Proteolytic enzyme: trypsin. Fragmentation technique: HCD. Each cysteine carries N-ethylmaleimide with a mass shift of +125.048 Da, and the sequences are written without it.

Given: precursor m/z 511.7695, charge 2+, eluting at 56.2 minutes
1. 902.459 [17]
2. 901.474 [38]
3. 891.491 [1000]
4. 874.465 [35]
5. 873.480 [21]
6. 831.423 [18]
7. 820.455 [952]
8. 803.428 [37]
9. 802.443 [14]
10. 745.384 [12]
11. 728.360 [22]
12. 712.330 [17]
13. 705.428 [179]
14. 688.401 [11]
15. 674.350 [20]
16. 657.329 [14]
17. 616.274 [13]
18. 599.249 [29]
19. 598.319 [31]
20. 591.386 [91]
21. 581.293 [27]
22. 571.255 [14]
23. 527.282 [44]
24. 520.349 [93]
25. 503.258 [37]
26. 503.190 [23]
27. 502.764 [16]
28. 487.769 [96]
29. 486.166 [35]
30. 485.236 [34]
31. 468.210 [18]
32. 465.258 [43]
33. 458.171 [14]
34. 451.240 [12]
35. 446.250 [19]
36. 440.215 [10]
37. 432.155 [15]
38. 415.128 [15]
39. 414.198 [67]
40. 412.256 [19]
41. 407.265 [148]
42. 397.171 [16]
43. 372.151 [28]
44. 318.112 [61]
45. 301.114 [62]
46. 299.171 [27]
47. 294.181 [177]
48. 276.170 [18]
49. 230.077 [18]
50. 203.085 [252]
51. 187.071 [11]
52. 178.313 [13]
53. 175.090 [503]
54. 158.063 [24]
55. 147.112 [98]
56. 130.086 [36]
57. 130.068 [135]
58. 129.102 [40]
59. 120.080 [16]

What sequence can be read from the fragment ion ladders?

Given a precursor m/z of 511.7695 and a charge of 2+, the neutral mass equals 1021.524 Da.

y series (read from the C-terminus; start 19.018, water plus a proton):
y1 147.112: +128.094 = K
y2 294.181: +147.069 = F
y3 407.265: +113.084 = L/I
y4 520.349: +113.084 = L/I
y5 591.386: +71.037 = A
y6 705.428: +114.042 = N
y7 820.455: +115.027 = D
y8 891.491: +71.036 = A
Whole peptide (MH+) minus the last y ion: 131.04 = M

We read the b series from the N-terminus, starting from a proton (1.007):
b2 203.085: +202.078 = maybe A + M, or D + S, or T + T; order not shown
b3 318.112: +115.027 = D
b4 432.155: +114.043 = N
b5 503.190: +71.035 = A
b6 616.274: +113.084 = L/I
(MH+ - H2O) less the final b ion: 388.25 = an unassigned stretch

So the match is MADNALLFK, and its mass works out to 1021.527 Da. The steps do not tell L from I, so the letters chosen there are not shown by the ladders.

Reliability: 0.99
Fragment annotation: 891.491 is y8; 820.455 is y7; 175.090 is a2; 203.085 is b2; 705.428 is y6; 294.181 is y2; 407.265 is y3; 147.112 is y1; 520.349 is y4; 591.386 is y5; 414.198 is internal DNAL; 301.114 is internal ADN; 318.112 is b3; 129.102 is y1-H2O; 503.258 is p-NH3(2+); 803.428 is y7-NH3; 130.086 is y1-NH3; 486.166 is b5-NH3; 874.465 is y8-NH3; 599.249 is b6-NH3; 372.151 is internal ADNA; 299.171 is internal NAL; 503.190 is b5; 873.480 is y8-H2O; 446.250 is y8(2+); 412.256 is internal NALL; 276.170 is y2-H2O; 230.077 is internal DN; 712.330 is b7-NH3; 120.080 is imm. F; 502.764 is p-H2O(2+); 432.155 is b4; 415.128 is b4-NH3; 802.443 is y7-H2O; 616.274 is b6; 187.071 is internal AD; 688.401 is y6-NH3